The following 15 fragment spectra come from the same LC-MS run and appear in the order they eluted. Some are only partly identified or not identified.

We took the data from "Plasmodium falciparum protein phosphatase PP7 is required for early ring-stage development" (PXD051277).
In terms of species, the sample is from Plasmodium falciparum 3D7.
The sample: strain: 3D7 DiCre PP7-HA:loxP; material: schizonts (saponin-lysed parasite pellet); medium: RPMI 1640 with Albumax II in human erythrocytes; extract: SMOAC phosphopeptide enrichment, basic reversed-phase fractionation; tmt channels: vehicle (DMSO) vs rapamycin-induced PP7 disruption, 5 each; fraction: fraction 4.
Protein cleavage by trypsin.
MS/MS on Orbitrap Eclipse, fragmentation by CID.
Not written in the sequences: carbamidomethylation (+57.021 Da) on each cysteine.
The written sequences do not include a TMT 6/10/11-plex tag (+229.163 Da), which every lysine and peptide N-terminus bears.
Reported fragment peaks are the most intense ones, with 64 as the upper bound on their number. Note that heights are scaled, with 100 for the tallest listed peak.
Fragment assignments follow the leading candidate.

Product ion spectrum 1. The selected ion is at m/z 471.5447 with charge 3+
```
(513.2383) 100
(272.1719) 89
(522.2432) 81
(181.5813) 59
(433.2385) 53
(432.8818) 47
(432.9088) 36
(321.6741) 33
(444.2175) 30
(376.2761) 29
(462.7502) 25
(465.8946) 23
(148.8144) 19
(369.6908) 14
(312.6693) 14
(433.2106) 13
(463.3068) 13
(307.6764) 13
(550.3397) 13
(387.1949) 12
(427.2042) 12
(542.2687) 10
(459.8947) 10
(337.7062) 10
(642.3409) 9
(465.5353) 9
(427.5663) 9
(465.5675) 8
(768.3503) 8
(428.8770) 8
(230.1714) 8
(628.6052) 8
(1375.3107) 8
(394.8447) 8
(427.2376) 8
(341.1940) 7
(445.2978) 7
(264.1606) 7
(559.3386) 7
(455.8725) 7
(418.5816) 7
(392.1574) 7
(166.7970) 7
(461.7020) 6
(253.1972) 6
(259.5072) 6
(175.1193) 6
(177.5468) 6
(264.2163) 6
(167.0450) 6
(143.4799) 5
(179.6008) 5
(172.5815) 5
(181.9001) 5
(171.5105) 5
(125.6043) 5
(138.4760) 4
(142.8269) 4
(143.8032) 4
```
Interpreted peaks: 175.1193 is y1; 272.1719 is y2; 642.3409 is b4; 321.6741 is b4^2; 387.1949 is b5^2; 444.2175 is b6^2; 341.1940 is y3-98; 542.2687 is y5-98; 312.6693 is b4-18^2; 522.2432 is b8-98^2; 230.1714 is tag ion
Sequence: SSTHMNSS[Phospho]PR
Confidence: 0.95
Other possibilities: nothing close
Error: +0.3 ppm; Bonds covered: 5 of 9

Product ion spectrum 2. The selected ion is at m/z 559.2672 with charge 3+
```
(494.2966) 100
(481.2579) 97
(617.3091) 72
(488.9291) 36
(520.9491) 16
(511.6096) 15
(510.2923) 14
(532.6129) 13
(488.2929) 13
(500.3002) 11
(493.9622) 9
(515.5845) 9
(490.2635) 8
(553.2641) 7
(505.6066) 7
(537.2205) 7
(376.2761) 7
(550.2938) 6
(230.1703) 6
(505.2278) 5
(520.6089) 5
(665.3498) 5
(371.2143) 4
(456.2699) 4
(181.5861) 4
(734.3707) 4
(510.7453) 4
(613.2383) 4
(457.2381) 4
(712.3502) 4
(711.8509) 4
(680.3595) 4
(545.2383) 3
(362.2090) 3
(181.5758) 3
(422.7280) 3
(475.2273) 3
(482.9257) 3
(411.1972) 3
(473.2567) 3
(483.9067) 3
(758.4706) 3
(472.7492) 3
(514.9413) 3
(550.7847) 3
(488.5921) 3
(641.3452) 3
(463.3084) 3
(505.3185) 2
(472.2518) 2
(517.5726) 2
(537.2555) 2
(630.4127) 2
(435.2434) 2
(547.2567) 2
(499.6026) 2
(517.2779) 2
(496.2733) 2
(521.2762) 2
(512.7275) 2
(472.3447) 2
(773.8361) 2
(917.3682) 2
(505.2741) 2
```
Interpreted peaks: 376.2761 is y1; 505.3185 is y2; 665.3498 is y3; 617.3091 is b4; 422.7280 is b6^2; 488.2929 is y2-17; 734.3707 is y4-98; 481.2579 is y6-98^2; 457.2381 is b7-98^2; 537.2555 is b8-98^2; 553.2641 is precursor-18^3; 230.1703 is tag ion
Sequence: SNADARS[Phospho]CEK
Confidence: 0.99
Other possibilities: nothing close
Error: -0.3 ppm; Bonds covered: 5 of 9

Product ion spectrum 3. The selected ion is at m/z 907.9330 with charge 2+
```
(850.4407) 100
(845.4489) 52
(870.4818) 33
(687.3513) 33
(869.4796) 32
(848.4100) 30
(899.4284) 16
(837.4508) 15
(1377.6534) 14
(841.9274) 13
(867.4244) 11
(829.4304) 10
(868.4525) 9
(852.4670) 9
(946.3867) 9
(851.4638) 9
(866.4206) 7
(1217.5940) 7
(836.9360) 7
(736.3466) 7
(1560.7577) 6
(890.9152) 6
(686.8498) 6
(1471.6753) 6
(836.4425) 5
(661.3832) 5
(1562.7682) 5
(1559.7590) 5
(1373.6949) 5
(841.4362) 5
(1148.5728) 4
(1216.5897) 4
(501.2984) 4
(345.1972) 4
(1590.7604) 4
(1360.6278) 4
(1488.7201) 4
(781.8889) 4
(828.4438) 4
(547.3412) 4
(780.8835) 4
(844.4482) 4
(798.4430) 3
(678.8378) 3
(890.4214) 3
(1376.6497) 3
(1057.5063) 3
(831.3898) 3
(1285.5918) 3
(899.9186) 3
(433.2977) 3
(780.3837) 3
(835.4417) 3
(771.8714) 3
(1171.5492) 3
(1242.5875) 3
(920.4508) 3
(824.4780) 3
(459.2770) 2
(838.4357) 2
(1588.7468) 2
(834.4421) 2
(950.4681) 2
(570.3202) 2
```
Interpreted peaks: 433.2977 is y2; 547.3412 is y3; 661.3832 is y4; 798.4430 is y5; 869.4796 is y6; 345.1972 is b1; 501.2984 is b2; 946.3867 is b5; 1216.5897 is y9-98; 686.8498 is y10-98^2; 570.3202 is b3-98; 848.4100 is b5-98; 899.4284 is precursor-17^2; 870.4818 is y6 iso1
Sequence: DRS[Phospho]YDAHNNGK
Confidence: 0.99
Other possibilities: nothing close
Error: +0.0 ppm; Bonds covered: 7 of 10

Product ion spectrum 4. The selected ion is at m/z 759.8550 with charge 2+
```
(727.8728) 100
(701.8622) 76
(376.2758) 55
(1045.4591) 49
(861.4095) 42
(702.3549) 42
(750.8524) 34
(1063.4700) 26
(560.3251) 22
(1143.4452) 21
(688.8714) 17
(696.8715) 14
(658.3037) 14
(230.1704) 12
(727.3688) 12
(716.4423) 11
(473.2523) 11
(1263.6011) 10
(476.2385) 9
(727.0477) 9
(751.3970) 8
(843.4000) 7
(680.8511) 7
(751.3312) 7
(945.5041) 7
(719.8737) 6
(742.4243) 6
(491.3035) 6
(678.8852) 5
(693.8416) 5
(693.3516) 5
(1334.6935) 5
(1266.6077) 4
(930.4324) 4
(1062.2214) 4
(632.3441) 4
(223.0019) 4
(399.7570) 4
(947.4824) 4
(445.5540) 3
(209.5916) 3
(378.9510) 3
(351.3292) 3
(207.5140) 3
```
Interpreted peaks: 376.2758 is y1; 491.3035 is y2; 658.3037 is y3; 476.2385 is b2; 632.3441 is b3; 861.4095 is b5; 1143.4452 is b7; 560.3251 is y3-98; 945.5041 is y6-98; 473.2523 is y6-98^2; 843.4000 is b5-18; 930.4324 is b6-98; 1045.4591 is b7-98; 750.8524 is precursor-18^2; 230.1704 is tag ion
Sequence: MDRNDS[Phospho]DK
Confidence: 0.99
Other possibilities: nothing close
Error: +0.2 ppm; Bonds covered: 5 of 7

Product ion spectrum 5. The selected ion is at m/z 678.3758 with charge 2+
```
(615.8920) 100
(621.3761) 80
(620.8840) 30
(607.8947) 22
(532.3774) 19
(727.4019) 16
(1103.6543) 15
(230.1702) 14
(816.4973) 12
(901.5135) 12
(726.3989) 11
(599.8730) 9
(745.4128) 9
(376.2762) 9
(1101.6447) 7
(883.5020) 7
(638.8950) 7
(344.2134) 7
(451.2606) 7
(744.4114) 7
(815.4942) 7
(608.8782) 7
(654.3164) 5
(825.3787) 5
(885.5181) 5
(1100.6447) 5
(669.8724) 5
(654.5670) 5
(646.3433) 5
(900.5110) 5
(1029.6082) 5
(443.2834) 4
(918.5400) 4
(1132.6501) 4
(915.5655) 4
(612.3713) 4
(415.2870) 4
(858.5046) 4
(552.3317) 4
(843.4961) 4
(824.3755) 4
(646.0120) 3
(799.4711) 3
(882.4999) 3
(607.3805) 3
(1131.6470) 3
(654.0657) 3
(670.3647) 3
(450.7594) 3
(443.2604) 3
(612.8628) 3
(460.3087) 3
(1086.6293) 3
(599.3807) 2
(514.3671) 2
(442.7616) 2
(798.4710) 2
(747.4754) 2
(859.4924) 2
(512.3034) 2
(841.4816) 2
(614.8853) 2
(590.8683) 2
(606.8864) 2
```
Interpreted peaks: 376.2762 is y1; 532.3774 is y2; 344.2134 is b1; 443.2834 is b2; 824.3755 is b5; 514.3671 is y2-18; 815.4942 is y5-98; 512.3034 is b3-98; 726.3989 is b5-98; 882.4999 is b6-98; 415.2870 is a2; 230.1702 is tag ion
Sequence: NVS[Phospho]VDRK
Confidence: 0.90
Other possibilities: nothing close
Error: -0.4 ppm; Bonds covered: 4 of 6

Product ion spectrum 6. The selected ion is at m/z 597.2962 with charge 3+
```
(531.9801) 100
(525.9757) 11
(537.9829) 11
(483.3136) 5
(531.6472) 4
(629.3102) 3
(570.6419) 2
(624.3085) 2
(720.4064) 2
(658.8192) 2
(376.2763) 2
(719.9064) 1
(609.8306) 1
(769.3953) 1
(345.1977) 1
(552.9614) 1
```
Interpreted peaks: 376.2763 is y1; 345.1977 is b1; 624.3085 is b6^2; 483.3136 is y4-98^2; 629.3102 is b4-98; 658.8192 is b7-98^2
Sequence: DTNS[Phospho]YKS[Phospho]K
Confidence: 0.60
Other possibilities: DT[Phospho]NSYKS[Phospho]K (confidence 0.30)
The fragments leave the site open.

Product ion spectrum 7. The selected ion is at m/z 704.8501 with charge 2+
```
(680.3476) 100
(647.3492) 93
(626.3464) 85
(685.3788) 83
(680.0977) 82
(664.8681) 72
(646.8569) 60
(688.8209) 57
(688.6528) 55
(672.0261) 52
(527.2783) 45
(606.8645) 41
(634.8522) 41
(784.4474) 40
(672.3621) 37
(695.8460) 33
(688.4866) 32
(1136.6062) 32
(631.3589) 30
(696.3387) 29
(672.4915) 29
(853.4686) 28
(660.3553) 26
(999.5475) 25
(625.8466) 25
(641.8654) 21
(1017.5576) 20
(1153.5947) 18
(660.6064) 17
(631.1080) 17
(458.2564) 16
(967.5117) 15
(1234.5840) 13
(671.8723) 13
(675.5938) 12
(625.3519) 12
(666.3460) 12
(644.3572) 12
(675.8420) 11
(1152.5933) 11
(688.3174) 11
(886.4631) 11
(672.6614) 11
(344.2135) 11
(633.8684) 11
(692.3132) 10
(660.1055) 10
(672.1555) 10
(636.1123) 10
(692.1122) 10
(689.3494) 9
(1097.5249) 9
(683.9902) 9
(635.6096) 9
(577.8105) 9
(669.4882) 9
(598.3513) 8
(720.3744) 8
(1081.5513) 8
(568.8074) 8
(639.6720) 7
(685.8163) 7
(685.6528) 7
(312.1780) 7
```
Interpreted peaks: 312.1780 is y2; 685.3788 is y5; 784.4474 is y6; 344.2135 is b1; 458.2564 is b2; 1097.5249 is b7; 1234.5840 is b8; 853.4686 is y7-98; 967.5117 is y8-98; 527.2783 is b3-98; 626.3464 is b4-98; 886.4631 is b6-98; 999.5475 is b7-98; 1136.6062 is b8-98; 568.8074 is b8-98^2; 695.8460 is precursor-18^2; 696.3387 is precursor-17^2
Sequence: NNS[Phospho]VPYIHR
Confidence: 0.99
Other possibilities: nothing close
Error: -0.5 ppm; Bonds covered: 6 of 8

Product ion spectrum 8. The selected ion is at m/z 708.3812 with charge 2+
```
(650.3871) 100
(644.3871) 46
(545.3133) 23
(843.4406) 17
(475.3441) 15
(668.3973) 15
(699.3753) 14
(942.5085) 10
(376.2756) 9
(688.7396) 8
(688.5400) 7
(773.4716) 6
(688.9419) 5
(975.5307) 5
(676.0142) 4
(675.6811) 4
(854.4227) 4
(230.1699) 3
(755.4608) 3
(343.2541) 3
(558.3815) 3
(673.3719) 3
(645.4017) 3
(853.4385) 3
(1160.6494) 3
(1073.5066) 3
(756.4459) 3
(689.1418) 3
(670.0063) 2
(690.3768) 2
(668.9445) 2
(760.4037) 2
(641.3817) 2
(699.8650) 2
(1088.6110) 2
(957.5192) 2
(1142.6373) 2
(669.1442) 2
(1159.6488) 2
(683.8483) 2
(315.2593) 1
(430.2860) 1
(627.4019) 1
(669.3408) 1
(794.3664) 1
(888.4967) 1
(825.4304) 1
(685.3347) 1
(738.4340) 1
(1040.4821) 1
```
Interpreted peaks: 376.2756 is y1; 475.3441 is y2; 1073.5066 is y7; 343.2541 is b1; 430.2860 is b2; 545.3133 is b3; 673.3719 is b4; 760.4037 is b5; 1040.4821 is b7; 558.3815 is y3-98; 773.4716 is y5-98; 853.4385 is y5-18; 854.4227 is y5-17; 888.4967 is y6-98; 975.5307 is y7-98; 843.4406 is b6-98; 942.5085 is b7-98; 315.2593 is a1; 699.3753 is precursor-18^2; 699.8650 is precursor-17^2; 230.1699 is tag ion
Sequence: ISDQST[Phospho]VK
Confidence: 0.95
Other possibilities: nothing close
Error: +0.3 ppm; Bonds covered: 7 of 7

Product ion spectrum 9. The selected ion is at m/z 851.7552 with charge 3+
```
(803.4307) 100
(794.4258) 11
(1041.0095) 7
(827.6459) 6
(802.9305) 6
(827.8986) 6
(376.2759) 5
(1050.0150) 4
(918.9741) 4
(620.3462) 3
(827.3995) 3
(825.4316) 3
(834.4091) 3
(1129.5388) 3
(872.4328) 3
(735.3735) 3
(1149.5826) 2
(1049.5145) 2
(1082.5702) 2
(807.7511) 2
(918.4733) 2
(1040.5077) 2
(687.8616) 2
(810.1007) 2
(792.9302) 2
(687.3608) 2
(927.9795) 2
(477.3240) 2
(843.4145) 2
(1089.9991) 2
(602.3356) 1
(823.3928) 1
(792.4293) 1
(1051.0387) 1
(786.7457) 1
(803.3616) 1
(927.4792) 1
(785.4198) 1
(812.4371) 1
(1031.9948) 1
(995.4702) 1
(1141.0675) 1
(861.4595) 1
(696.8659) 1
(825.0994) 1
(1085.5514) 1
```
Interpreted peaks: 376.2759 is y1; 620.3462 is y3; 735.3735 is y4; 872.4328 is y5; 1082.5702 is y7; 602.3356 is y3-18; 834.4091 is b5-17; 687.3608 is b10-98^2; 792.4293 is b12-98^2; 918.4733 is b14-98^2; 1040.5077 is b16-98^2; 687.8616 is b10-98^2 iso1; 792.9302 is b12-98^2 iso1; 918.9741 is b14-98^2 iso1
Sequence: GS[Phospho]IQRTNYQNPIHDEDK
Confidence: 0.75
Other possibilities: GSIQRT[Phospho]NYQNPIHDEDK (confidence 0.15)
The fragments leave the site open.

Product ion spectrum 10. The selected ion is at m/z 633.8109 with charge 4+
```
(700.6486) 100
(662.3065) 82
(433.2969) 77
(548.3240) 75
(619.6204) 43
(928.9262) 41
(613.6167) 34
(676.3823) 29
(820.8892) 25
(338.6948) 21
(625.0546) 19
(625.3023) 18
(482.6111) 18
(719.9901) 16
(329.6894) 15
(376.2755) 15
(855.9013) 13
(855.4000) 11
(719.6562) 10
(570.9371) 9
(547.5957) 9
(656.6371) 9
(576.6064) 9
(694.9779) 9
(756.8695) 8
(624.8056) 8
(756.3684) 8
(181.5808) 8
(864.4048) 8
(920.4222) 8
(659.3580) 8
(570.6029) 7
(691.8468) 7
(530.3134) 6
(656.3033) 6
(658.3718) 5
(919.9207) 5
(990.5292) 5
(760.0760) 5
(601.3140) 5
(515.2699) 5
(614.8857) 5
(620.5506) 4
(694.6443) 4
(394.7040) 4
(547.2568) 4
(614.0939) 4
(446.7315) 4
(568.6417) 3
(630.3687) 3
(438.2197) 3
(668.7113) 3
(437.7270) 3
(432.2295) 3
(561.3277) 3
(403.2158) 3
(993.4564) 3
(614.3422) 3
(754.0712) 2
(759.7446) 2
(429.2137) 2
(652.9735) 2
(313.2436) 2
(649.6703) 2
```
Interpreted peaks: 376.2755 is y1; 433.2969 is y2; 548.3240 is y3; 676.3823 is y4; 338.6948 is y4^2; 403.2158 is y5^2; 446.7315 is y6^2; 691.8468 is b7^2; 756.3684 is b8^2; 820.8892 is b9^2; 547.5957 is b9^3; 864.4048 is b10^2; 576.6064 is b10^3; 928.9262 is b11^2; 619.6204 is b11^3; 662.3065 is b12^3; 700.6486 is b13^3; 719.6562 is b14^3; 530.3134 is y3-18; 658.3718 is y4-18; 659.3580 is y4-17; 329.6894 is y4-18^2; 394.7040 is y5-17^2; 438.2197 is y6-17^2; 561.3277 is b6-98^2; 601.3140 is b6-18^2; 855.4000 is b10-18^2; 919.9207 is b11-18^2; 719.9901 is b14^3 iso1; 756.8695 is b8^2 iso1; 855.9013 is b10-18^2 iso1; 920.4222 is b11-18^2 iso1
Sequence: KHS[Phospho]DNVYEESEQDGK
Confidence: 0.80
Other possibilities: KHSDNVY[Phospho]EESEQDGK (confidence 0.15)
The fragments leave the site open.

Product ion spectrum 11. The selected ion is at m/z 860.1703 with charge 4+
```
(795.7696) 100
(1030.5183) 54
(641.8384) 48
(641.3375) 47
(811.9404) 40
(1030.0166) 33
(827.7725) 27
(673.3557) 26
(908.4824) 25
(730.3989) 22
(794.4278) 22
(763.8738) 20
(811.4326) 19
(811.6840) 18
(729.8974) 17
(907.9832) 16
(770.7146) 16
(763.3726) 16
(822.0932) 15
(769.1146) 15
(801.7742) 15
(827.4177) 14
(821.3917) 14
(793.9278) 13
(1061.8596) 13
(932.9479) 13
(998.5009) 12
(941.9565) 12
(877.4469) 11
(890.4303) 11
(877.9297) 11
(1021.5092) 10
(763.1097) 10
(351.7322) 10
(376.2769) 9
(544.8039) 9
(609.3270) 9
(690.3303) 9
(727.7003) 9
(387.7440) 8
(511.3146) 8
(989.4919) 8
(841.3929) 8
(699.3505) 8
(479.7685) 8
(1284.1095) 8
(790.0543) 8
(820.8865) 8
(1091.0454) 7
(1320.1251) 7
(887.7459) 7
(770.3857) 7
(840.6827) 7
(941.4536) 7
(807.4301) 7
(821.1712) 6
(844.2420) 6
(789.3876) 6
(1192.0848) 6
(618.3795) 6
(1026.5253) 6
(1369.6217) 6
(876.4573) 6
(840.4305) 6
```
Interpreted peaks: 376.2769 is y1; 618.3795 is y4; 387.7440 is y5^2; 690.3303 is y9^2; 351.7322 is b2^2; 544.8039 is b5^2; 609.3270 is b6^2; 673.3557 is b7^2; 729.8974 is b8^2; 793.9278 is b9^2; 907.9832 is b11^2; 1030.0166 is b13^2; 479.7685 is y7-98^2; 641.3375 is y9-98^2; 763.3726 is y11-98^2; 820.8865 is y12-98^2; 941.4536 is y14-98^2; 1021.5092 is b13-17^2; 641.8384 is y9-98^2 iso1; 730.3989 is b8^2 iso1; 763.8738 is y11-98^2 iso1; 794.4278 is b9^2 iso1; 821.3917 is y12-98^2 iso1; 908.4824 is b11^2 iso1; 941.9565 is y14-98^2 iso1; 1030.5183 is b13^2 iso1
Sequence: KDEQEEQIQLDEDWHS[Phospho]DRGANK
Confidence: 0.99
Other possibilities: nothing close
Error: +0.5 ppm; Bonds covered: 11 of 21

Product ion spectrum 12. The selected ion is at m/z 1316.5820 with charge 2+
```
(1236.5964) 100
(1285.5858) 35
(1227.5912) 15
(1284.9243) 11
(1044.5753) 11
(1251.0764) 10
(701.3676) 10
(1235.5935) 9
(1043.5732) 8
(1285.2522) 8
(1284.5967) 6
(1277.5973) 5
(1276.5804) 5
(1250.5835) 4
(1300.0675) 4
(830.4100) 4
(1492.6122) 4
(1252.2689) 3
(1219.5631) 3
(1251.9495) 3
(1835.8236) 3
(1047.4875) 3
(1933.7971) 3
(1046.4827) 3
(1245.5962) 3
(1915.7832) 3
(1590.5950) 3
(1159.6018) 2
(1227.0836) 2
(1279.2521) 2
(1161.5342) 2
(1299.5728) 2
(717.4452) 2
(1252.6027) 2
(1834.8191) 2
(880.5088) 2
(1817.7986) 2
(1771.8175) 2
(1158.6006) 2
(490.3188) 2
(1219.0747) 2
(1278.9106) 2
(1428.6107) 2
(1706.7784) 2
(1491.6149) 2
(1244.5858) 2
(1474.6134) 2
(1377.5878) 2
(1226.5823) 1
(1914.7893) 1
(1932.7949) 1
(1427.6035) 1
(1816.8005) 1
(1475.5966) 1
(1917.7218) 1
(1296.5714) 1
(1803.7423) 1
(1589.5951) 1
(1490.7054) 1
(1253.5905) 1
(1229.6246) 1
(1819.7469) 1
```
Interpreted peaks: 490.3188 is y2; 717.4452 is y4; 880.5088 is y5; 1043.5732 is y6; 1158.6006 is y7; 701.3676 is b4; 830.4100 is b5; 1046.4827 is b7; 1589.5951 is b11; 1491.6149 is b11-98; 1044.5753 is y6 iso1; 1047.4875 is b7 iso1; 1159.6018 is y7 iso1
Sequence: ENLDESENM[Oxidation]S[Phospho]DYYNINK
Confidence: 0.75
Other possibilities: ENLDES[Phospho]ENM[Oxidation]SDYYNINK (confidence 0.10)
The fragments leave the site open.

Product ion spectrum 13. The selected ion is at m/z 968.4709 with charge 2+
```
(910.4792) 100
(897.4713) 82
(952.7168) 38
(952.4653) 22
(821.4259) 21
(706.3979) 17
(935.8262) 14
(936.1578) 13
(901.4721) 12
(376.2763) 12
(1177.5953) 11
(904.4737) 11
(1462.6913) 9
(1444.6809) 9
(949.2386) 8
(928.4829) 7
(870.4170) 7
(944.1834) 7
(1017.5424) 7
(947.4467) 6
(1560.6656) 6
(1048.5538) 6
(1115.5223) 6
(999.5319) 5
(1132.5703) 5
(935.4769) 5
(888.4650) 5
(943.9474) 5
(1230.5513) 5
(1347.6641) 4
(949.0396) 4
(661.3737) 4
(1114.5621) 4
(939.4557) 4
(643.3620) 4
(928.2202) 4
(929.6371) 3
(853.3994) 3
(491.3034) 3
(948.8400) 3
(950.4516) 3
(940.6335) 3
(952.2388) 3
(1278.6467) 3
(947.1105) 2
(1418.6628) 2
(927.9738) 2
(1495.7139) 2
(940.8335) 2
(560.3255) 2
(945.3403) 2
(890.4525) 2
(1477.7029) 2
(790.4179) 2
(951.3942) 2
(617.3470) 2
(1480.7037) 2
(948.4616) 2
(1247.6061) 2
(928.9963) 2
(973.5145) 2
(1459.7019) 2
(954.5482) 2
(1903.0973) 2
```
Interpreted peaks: 376.2763 is y1; 491.3034 is y2; 1115.5223 is y7; 1230.5513 is y8; 706.3979 is b4; 821.4259 is b5; 935.4769 is b6; 1048.5538 is b7; 1177.5953 is b8; 1278.6467 is b9; 1560.6656 is b11; 560.3255 is y3-98; 661.3737 is y4-98; 790.4179 is y5-98; 1017.5424 is y7-98; 1132.5703 is y8-98; 1247.6061 is y9-98; 1495.7139 is y11-98; 1347.6641 is b10-98; 1462.6913 is b11-98
Sequence: ITFDDNIETS[Phospho]DK
Confidence: 0.98
Other possibilities: nothing close
Error: -0.4 ppm; Bonds covered: 8 of 11

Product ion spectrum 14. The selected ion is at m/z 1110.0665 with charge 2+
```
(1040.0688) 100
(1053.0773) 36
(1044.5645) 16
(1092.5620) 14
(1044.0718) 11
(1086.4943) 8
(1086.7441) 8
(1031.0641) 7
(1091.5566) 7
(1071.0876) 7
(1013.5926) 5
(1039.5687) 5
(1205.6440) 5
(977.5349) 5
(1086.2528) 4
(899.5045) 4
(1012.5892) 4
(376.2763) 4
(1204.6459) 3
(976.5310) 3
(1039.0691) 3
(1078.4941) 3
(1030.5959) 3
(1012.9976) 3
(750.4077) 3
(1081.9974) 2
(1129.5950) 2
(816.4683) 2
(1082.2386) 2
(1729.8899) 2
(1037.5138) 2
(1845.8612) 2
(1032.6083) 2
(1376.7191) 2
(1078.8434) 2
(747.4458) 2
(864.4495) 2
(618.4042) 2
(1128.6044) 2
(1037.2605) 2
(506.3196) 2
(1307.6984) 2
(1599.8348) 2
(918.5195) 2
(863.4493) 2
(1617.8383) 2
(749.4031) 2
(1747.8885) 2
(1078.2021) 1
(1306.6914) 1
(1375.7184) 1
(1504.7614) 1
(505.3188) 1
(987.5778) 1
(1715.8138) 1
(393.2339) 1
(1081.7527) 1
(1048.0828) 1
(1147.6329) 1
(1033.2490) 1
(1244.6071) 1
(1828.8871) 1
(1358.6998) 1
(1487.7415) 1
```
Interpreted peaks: 376.2763 is y1; 505.3188 is y2; 618.4042 is y3; 747.4458 is y4; 393.2339 is b1; 506.3196 is b2; 749.4031 is b4; 863.4493 is b5; 976.5310 is b6; 1091.5566 is b7; 1204.6459 is b8; 816.4683 is y5-98; 1030.5959 is y7-98; 1205.6440 is b8 iso1
Sequence: YINENIDLTS[Phospho]ELEK
Confidence: 0.75
Other possibilities: YINENIDLT[Phospho]SELEK (confidence 0.15)
The fragments leave the site open.

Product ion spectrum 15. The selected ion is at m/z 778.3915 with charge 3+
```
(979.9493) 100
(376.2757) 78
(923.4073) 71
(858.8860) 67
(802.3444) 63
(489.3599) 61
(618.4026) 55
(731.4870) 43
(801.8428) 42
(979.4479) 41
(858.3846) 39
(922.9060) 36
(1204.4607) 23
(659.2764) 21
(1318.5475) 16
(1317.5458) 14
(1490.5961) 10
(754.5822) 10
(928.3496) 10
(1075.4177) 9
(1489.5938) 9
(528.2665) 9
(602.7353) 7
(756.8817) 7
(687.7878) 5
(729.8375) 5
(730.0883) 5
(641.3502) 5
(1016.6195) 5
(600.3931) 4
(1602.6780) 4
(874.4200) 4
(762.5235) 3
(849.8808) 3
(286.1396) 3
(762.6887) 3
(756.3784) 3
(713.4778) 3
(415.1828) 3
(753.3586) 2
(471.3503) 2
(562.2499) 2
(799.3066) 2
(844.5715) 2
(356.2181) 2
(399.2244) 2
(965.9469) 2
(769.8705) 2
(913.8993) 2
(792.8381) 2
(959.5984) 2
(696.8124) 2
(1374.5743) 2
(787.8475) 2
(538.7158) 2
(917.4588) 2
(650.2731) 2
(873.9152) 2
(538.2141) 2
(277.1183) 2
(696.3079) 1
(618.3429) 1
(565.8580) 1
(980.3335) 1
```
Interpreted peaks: 376.2757 is y1; 489.3599 is y2; 618.4026 is y3; 731.4870 is y4; 844.5715 is y5; 959.5984 is y6; 1016.6195 is y7; 799.3066 is b5; 928.3496 is b6; 1075.4177 is b7; 1204.4607 is b8; 1317.5458 is b9; 1374.5743 is b10; 1489.5938 is b11; 1602.6780 is b12; 471.3503 is y2-18; 600.3931 is y3-18; 713.4778 is y4-18; 286.1396 is int(IGD); 356.2181 is int(ILE); 399.2244 is int(IGDI); 415.1828 is int(EIGD); 1318.5475 is b9 iso1; 1490.5961 is b11 iso1
Sequence: TGS[Phospho]DEEFEIGDILEIK
Confidence: 0.50
Other possibilities: T[Phospho]GSDEEFEIGDILEIK (confidence 0.50)
The fragments leave the site open.